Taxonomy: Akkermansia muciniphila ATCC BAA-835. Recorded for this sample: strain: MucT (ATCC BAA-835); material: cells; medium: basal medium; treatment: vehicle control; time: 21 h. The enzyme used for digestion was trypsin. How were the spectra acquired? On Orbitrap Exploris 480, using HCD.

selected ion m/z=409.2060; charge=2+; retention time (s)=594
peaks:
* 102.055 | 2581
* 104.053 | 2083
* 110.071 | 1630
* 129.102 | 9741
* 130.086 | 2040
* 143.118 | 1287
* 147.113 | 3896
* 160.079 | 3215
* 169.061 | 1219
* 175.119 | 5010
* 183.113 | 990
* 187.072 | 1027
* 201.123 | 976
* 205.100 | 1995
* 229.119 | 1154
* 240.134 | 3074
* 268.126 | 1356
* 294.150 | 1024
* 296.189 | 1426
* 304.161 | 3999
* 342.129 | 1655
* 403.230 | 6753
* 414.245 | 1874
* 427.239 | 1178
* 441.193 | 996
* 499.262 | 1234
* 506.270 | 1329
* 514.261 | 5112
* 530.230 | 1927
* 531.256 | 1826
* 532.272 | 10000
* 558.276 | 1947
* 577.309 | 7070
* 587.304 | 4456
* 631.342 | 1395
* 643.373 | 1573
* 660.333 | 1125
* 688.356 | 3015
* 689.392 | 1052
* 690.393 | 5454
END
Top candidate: EGVEVER
Probability correct: 0.99
Competing matches: none
PTMs: none
Chemical formula: C33H56N10O14
Calculated mass: 816.3977 Da
Mass error: -0.4 ppm
Cleavages seen: 6 of 6
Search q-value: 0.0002
Interpreted peaks: y1 +R 175.119, y2 +E 304.161, y3 +V 403.230, y4 +E 532.272, y5 +V 631.342, y6 +G 688.356, b2 +EG 187.072, y4-H2O 514.261, b2-H2O 169.061, b3-H2O 268.126, a1 102.055